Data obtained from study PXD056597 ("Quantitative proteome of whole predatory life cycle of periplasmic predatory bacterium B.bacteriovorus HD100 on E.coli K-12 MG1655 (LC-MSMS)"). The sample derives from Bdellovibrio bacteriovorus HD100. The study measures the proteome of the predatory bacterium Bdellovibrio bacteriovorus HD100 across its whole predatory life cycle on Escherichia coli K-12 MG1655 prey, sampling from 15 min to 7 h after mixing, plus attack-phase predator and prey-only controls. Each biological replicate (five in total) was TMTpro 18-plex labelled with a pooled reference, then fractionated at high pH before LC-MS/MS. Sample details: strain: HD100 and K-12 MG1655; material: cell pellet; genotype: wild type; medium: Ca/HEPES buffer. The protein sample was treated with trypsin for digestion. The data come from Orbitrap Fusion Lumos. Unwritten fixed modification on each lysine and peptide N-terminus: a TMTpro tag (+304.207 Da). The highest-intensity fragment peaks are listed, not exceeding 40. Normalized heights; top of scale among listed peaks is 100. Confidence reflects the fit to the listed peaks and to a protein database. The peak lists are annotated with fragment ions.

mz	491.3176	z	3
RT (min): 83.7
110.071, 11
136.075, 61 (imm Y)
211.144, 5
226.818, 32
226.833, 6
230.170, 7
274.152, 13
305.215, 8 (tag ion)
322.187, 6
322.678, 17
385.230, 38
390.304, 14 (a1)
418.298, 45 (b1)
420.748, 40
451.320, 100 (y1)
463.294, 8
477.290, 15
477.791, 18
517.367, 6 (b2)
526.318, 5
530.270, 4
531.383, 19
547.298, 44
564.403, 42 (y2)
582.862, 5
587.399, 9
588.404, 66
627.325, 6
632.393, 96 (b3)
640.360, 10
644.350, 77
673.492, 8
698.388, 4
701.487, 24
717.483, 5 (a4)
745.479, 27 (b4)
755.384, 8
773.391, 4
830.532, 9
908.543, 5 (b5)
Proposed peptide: IVDLYLK
Chance of being right: 98%
Molecular formula: C58[13C]14H120N10[15N]4O17
Precursor mass error: +0.2 ppm
Intensity explained: 44%
Bonds covered: 6 of 6
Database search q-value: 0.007
Protein: Pkn protein (pkn, Q6MIK7)
Residues: 647-653
Taxon: Bdellovibrio bacteriovorus
Precursor neutral mass: 1470.931 Da
Order not shown by the fragments: none
Probable second peptide in the scan: LLGLEPPQFR (3+, m/z 491.96): y2 (322.19); b2 (531.38); y4 (547.30); b3 (588.40); y5 (644.35); b4 (701.49); y6 (773.39); b5 (830.53)